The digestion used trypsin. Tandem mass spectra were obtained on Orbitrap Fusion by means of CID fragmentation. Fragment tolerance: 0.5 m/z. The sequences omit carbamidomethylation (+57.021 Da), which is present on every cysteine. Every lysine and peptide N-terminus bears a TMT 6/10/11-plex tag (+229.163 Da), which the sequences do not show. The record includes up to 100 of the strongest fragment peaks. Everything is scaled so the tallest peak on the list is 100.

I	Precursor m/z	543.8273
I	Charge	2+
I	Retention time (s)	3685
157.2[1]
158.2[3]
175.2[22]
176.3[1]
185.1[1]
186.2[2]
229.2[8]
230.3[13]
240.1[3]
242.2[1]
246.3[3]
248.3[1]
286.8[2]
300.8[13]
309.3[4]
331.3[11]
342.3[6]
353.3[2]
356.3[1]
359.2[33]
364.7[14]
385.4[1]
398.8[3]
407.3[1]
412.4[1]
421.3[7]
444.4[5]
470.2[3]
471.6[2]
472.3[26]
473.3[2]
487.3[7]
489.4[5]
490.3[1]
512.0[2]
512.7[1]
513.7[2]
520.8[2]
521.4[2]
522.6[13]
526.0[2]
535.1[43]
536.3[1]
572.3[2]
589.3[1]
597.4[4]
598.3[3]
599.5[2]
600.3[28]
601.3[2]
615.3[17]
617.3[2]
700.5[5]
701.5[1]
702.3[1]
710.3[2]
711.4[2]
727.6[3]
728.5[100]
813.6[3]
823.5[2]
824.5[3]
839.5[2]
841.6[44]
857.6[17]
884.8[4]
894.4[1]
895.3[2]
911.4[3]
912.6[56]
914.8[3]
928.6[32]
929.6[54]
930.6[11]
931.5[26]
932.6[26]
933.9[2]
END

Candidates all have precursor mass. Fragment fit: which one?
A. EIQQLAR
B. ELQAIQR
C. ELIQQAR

Answer: A
Compare the matched b and y ions: 11 for A, 9 for B and 9 for C.

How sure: 99%
Interpreted peaks: [(728.5, "y6"), (912.6, "b6"), (841.6, "b5"), (535.1, "prec-H2O^2"), (359.2, "y3 or b1"), (600.3, "b3"), (472.3, "b2"), (175.2, "y1"), (615.3, "y5"), (364.7, "y6^2"), (331.3, "a1"), (229.2, "y2-NH3"), (487.3, "y4"), (342.3, "y3-NH3"), (444.4, "a2"), (700.5, "a4"), (597.4, "y5-H2O"), (246.3, "y2"), (813.6, "a5"), (824.5, "b5-NH3"), (158.2, "y1-NH3"), (601.3, "b3+i"), (473.3, "b2+i")]